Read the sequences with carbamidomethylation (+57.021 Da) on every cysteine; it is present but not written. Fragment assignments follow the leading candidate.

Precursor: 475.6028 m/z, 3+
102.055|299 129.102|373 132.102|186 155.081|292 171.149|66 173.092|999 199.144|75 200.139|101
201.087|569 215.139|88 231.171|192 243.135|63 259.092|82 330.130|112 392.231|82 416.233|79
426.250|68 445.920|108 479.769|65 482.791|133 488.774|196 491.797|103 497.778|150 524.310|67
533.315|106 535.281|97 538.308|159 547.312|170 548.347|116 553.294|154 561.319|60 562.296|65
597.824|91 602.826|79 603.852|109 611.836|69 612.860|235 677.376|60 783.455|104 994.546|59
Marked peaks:
mz,ion
132.102,y1
231.171,y2
783.455,y7
392.231,y7²⁺
491.797,y9²⁺
612.860,y11²⁺
677.376,y12²⁺
201.087,b2
330.130,b3
597.824,b11²⁺
603.852,y11-H2O²⁺
173.092,a2
171.149,int(VV-CO)
199.144,int(VV)
200.139,int(AK)
215.139,int(EL-CO)
243.135,int(EL)
259.092,int(EE)
416.233,int(GMKV)
102.055,imm E
Possible identities:
* AEELAKHGMKVVL (prob. 0.99)
Modifications: none | Calculated monoisotopic mass: 1423.7857 Da | Mass error: +0.6 ppm | Intensity explained: 59% | Bonds covered: 7 of 12 | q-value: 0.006 | Precursor neutral mass: 1423.787 Da | Order not shown by the fragments: A5-K6, H7-V11

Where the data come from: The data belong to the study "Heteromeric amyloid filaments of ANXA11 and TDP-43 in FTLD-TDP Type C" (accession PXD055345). organism=Homo sapiens. Sarkosyl-insoluble filaments were extracted from cortex of individuals with FTLD-TDP Type C and analysed by chymotryptic peptide mass spectrometry. The aim was to identify the proteins that make up the filaments, including ANXA11 together with TDP-43. Runs are STAGE-tip peptide fractions from two individuals. Experimental condition: material: prefrontal cortex, sarkosyl-insoluble filament extract; clinical group: FTLD-TDP type C; extract: sarkosyl-insoluble, chymotrypsin digest; fraction: 3. The proteins were cleaved with chymotrypsin. Fragment spectra were generated by HCD and measured on Q Exactive Plus.